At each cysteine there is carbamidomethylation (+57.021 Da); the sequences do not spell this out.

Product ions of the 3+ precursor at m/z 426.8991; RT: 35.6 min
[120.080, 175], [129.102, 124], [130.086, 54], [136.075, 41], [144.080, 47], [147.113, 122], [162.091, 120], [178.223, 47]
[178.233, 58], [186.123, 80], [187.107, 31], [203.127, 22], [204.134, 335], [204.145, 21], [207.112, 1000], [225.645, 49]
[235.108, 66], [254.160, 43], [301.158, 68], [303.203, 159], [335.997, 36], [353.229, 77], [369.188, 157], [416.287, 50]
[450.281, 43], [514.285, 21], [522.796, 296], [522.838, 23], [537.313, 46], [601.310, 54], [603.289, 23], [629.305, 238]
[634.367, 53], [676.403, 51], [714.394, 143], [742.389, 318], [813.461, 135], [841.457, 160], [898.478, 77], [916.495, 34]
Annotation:
y1: 147.113
y2: 204.134
y3: 303.203
y4: 416.287
y6: 676.403
y9++: 522.796
b2: 235.108
b5: 603.289
y1-H2O: 129.102
y1-NH3: 130.086
y2-H2O: 186.123
y2-NH3: 187.107
y9-NH3++: 514.285
a2: 207.112
int PR: 254.160
int PRD: 369.188
int PRDPY: 629.305
int PRDPYI: 742.389
Imm-F: 120.080
Imm-Y: 136.075
Plausible peptides: {"SFPRDPYIVGK": "95%"}
Precursor error: -1.1 ppm
Explained intensity: 72%
Cleavages seen: 6 of 10
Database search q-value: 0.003
Neutral mass: 1277.675 Da
Order not fixed by the main ion series: S1-F2, P3-D5, P6-Y7

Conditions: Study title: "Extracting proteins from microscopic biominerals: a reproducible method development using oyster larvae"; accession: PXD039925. Sample: Magallana hongkongensis. Recorded for this sample: material: larval shell; time: larva. Peptides were produced with trypsin as the protease. Peptides were fragmented with HCD and the spectra were recorded on Orbitrap Fusion Lumos.